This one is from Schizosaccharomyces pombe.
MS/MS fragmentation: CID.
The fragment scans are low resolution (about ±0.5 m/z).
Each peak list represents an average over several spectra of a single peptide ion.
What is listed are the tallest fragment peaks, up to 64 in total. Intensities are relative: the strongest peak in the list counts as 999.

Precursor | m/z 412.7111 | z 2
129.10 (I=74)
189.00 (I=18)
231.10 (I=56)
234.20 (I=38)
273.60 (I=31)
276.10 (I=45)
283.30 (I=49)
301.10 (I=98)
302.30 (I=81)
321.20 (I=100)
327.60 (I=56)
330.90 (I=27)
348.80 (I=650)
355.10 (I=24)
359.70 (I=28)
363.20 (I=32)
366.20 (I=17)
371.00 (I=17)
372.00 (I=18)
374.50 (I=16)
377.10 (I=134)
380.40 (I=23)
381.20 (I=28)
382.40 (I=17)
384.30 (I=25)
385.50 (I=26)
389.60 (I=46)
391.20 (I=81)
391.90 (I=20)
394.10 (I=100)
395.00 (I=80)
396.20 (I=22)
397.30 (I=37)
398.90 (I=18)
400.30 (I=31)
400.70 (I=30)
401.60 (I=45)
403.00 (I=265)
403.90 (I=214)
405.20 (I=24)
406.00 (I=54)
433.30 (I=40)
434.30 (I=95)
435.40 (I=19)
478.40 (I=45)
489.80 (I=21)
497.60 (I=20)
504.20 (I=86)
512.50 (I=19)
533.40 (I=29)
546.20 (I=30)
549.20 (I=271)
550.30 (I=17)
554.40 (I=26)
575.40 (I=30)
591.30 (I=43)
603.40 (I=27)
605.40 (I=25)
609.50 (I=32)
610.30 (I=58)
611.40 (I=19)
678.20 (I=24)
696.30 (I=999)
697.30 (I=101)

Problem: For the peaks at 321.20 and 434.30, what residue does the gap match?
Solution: The residue matching the gap of 113.10 is leucine or isoleucine (L/I), residue mass 113.08.

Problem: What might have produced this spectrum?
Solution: GAFDISSK, probability 99%

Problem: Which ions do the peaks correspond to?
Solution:
m/z 234.20: y2
m/z 276.10: b3
m/z 321.20: y3
m/z 348.80: y6^2
m/z 363.20: a4
m/z 391.20: b4
m/z 434.30: y4
m/z 435.40: y4 iso1
m/z 504.20: b5
m/z 549.20: y5
m/z 550.30: y5 iso1
m/z 591.30: b6
m/z 696.30: y6
m/z 697.30: y6 iso1